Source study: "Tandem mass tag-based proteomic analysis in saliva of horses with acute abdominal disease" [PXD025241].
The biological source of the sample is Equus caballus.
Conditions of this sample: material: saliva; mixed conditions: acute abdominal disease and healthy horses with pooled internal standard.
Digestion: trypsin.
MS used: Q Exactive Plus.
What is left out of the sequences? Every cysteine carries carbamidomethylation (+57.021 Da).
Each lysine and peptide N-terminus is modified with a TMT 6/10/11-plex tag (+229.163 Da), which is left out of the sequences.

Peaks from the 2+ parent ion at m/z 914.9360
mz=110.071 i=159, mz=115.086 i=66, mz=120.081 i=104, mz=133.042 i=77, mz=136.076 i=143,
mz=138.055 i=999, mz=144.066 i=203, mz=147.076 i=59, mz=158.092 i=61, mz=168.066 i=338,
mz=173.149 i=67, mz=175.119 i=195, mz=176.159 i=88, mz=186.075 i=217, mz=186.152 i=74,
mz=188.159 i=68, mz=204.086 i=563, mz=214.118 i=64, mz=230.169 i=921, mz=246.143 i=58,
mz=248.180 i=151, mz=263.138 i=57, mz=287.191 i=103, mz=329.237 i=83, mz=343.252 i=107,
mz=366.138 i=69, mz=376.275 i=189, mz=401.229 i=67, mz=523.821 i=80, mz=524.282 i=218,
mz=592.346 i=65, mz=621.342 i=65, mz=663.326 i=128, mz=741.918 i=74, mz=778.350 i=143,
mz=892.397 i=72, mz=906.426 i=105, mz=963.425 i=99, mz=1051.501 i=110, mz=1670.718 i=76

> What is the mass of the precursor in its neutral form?
Evaluating 2 × (m/z − 1.00728) gives 1827.857 Da.

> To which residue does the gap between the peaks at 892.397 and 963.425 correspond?
Spacing 71.028 -> alanine (A), residue mass 71.037.

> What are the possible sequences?
GNFDDNAINDFTTR (confident)

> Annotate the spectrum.
175.119 -> y1 | 524.282 -> y4 | 1051.501 -> y9 | 287.191 -> b1 | 401.229 -> b2 | 663.326 -> b4 | 778.350 -> b5 | 892.397 -> b6 | 963.425 -> b7 | 158.092 -> y1-NH3 | 906.426 -> parent-NH3++ | 120.081 -> imm(F) | 230.169 -> intact tag

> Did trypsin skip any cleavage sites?
No missed cleavages.

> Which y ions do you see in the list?
y1, y4 and y9.

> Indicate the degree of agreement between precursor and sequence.
The mass error is -0.9 ppm, as the calculated m/z is 914.9368.